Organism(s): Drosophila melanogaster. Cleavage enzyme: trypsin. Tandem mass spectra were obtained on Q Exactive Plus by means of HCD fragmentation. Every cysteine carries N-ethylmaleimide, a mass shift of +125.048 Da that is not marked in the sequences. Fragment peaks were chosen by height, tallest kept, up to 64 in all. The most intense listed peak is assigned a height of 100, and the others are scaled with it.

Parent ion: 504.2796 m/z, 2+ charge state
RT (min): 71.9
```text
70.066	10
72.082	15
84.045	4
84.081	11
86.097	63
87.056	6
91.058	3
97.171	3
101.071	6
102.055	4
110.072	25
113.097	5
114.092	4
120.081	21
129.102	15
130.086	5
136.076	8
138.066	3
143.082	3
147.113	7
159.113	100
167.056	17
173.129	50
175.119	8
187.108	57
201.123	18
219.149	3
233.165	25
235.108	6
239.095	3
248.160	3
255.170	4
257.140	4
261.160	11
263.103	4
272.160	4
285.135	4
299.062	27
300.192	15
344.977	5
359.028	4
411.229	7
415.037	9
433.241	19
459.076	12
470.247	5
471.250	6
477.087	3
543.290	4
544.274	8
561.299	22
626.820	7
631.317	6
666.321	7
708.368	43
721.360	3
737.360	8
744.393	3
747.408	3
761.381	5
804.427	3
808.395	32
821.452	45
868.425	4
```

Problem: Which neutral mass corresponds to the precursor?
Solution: Neutral mass: 1006.545 Da; formula: (m/z − 1.00728) × 2.

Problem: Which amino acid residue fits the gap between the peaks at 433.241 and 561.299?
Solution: The spacing comes out at 128.058. That corresponds to glutamine (Q), residue mass 128.059.

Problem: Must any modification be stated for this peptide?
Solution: None.

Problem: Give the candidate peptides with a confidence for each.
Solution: {"SVLFQGQTK": "99%"}

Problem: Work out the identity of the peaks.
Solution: 72.08 Imm-V, 84.05 Imm-Q-NH3, 84.08 Imm-K-NH3, 86.10 Imm-L/I, 101.07 Imm-Q, 120.08 Imm-F, 129.10 y(1)-H2O, 130.09 y(1)-NH3, 147.11 y(1), 159.11 a(2), 187.11 b(2), 233.17 int(LF-CO), 248.16 y(2), 261.16 int(LF), 300.19 b(3), 411.23 y(7)++, 433.24 y(4), 543.29 y(5)-H2O, 544.27 y(5)-NH3, 561.30 y(5), 708.37 y(6), 804.43 y(7)-NH3, 821.45 y(7)
Likely interfering peptide: SIAANTFER/2 at m/z 504.76, with 175.12 y(1), 201.12 b(2), 272.16 b(3), 666.32 y(5), 737.36 y(6), 808.40 y(7)